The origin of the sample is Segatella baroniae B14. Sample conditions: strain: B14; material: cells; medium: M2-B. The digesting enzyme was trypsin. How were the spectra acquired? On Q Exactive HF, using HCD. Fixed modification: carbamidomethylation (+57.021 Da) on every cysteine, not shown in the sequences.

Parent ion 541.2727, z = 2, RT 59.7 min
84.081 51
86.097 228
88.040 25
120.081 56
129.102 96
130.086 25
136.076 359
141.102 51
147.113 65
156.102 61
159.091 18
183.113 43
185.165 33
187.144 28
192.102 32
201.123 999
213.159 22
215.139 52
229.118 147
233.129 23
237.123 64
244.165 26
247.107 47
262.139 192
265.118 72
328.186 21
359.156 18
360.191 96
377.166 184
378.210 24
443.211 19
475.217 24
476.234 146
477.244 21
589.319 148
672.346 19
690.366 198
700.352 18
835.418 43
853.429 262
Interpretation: DIYTLVDDK
Estimated probability: 0.99
PTMs: none | Elemental formula: C48H76N10O18 | Theoretical neutral mass: 1080.5339 Da | Matched intensity: 88% | Bonds covered: 7 of 8 | Organism: Segatella baroniae | Neutral mass: 1080.531 Da | Order not fixed by the main ion series: D1-I2
Peak annotations: 201.123 a2+ | 136.076 Imm-Y | 853.429 y7+ | 86.097 Imm-L/I | 690.366 y6+ | 262.139 y2+ | 377.166 y3+ | 589.319 y5+ | 229.118 b2+ | 476.234 y4+ | 129.102 y1-H2O+ | 265.118 internal-YT | 147.113 y1+ | 237.123 internal-YT-CO | 215.139 internal-TL | 84.081 Imm-K-NH3 | 247.107 internal-YT-H2O | 835.418 y7-H2O+ | 185.165 internal-LV-CO | 187.144 internal-TL-CO | 130.086 y1-NH3+ | 88.040 a1+ | 475.217 b4-H2O+ | 213.159 internal-LV | 328.186 internal-LVD | 443.211 internal-LVDD | 359.156 y3-H2O+